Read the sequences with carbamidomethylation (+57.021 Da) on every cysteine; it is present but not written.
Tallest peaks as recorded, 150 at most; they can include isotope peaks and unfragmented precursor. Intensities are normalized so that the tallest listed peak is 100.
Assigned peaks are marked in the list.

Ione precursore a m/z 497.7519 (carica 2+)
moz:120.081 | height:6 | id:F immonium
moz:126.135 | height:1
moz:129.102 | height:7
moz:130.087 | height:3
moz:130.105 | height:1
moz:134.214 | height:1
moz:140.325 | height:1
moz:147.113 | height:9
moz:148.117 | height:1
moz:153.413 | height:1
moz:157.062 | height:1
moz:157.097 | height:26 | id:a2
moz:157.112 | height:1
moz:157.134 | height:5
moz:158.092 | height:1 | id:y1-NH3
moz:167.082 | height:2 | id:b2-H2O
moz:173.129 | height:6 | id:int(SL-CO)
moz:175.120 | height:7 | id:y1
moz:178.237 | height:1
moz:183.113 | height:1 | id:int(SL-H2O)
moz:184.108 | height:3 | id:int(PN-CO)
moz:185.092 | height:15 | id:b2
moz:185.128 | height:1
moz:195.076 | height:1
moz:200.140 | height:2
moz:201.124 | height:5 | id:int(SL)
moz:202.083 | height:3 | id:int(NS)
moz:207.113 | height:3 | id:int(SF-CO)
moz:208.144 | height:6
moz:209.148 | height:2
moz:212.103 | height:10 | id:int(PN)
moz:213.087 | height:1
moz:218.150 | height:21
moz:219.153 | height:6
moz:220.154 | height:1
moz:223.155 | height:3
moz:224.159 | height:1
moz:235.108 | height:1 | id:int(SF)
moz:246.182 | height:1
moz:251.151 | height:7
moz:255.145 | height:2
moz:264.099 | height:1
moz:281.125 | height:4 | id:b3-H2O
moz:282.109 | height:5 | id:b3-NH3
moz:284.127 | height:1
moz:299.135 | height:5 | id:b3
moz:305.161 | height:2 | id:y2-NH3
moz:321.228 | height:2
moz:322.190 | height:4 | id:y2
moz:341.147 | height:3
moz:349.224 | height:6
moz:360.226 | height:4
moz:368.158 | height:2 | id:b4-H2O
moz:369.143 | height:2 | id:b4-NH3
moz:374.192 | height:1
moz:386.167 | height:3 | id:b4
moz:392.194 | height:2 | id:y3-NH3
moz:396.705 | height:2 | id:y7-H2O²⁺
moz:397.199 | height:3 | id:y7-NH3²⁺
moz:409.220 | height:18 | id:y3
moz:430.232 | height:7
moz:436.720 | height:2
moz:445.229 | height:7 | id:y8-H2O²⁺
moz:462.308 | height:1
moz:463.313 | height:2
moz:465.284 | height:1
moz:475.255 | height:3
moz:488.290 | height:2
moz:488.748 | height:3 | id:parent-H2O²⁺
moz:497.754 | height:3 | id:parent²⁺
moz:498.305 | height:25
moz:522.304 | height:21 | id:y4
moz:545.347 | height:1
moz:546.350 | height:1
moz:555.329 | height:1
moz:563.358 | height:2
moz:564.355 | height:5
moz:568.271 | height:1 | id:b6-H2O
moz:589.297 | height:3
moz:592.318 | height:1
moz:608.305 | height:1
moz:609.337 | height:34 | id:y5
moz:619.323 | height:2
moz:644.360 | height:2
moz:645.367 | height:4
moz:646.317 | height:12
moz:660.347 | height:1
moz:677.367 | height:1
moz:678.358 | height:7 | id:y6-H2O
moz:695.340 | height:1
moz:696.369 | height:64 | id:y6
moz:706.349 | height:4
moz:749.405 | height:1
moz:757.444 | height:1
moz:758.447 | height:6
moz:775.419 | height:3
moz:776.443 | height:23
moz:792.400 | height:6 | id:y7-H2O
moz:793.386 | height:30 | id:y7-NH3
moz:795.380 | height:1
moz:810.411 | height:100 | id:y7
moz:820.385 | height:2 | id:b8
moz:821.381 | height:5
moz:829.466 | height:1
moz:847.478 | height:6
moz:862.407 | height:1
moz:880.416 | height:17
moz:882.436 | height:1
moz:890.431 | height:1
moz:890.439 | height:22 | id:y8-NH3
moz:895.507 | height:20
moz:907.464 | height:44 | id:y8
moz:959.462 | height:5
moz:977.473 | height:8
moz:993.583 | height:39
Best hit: SPNSSLSFR (high, 99%)
Monoisotopic mass: 993.4880 Da | Share of listed intensity explained: 60% | Observed mass: 993.489 Da

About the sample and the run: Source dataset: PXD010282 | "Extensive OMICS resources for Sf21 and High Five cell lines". Organisms in this study: Spodoptera frugiperda and Trichoplusia ni. Experimental condition: strain: High Five; material: cells; extract: tryptic peptides, high pH reversed-phase prefractionated; method: MaxQuant Andromeda peak list, HCD FTMS. Proteolysis: trypsin. Charge deconvolution was applied to those fragments whose charge was readable.